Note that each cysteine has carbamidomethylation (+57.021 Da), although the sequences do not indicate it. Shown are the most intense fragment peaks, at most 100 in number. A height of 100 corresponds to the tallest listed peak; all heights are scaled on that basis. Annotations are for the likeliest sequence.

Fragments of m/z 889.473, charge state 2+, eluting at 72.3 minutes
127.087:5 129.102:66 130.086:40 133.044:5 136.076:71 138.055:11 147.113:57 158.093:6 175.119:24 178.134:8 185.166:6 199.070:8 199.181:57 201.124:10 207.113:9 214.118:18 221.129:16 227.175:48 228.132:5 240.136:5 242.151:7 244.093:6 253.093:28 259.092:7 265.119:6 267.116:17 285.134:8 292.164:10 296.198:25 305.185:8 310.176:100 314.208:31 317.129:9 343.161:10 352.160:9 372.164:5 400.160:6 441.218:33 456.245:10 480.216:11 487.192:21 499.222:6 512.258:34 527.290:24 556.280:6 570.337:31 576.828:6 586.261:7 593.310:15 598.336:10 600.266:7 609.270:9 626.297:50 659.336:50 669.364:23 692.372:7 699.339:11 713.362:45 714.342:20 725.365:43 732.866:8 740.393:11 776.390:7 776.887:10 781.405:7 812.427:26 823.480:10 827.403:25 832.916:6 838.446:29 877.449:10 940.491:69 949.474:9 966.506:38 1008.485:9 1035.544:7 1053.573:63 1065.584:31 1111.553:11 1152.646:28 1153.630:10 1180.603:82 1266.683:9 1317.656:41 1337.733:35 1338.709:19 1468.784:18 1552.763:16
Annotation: 147.11: y(1) | 310.18: y(2) | 441.22: y(3) | 512.26: y(4) | 626.30: y(5) | 725.37: y(6) | 838.45: y(7) | 966.51: y(8) | 1065.58: y(9) | 1180.60: y(10) | 1317.66: y(11) | 659.34: y(11)^2 | 732.87: y(12)^2 | 776.39: y(13)^2 | 227.18: b(2) | 314.21: b(3) | 598.34: b(5) | 713.36: b(6) | 812.43: b(7) | 940.49: b(8) | 1053.57: b(9) | 527.29: b(9)^2 | 1152.65: b(10) | 576.83: b(10)^2 | 1266.68: b(11) | 1337.73: b(12) | 669.36: b(12)^2 | 129.10: y(1)-H2O | 130.09: y(1)-NH3 | 292.16: y(2)-H2O | 609.27: y(5)-NH3 | 949.47: y(8)-NH3 | 296.20: b(3)-H2O | 199.18: a(2) | 570.34: a(5) | 201.12: internal LS | 214.12: internal VN | 228.13: internal VQ | 242.15: internal QI | 253.09: internal HD | 285.13: internal FH | 317.13: internal NAM | 343.16: internal DVQ | 352.16: internal HDV | 372.16: internal SFH | 400.16: internal FHD | 456.25: internal DVQI | 487.19: internal SFHD | 136.08: imm(Y) | 776.89: y(13)^2 M+1
Possible peptides:
1) LLSFHDVQIVNAMYK, 99%
Elemental formula: C82H128N20O22S | Share of listed intensity explained: 79% | Precursor neutral mass: 1776.931 Da

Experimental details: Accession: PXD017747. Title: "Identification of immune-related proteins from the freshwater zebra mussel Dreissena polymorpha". Sample origin: Dreissena polymorpha. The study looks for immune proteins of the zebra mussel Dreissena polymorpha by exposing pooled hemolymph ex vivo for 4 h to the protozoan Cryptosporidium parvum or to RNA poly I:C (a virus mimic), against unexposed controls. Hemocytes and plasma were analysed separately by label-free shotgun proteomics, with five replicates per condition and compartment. enzyme=trypsin. Note that the instrument was Q Exactive HF.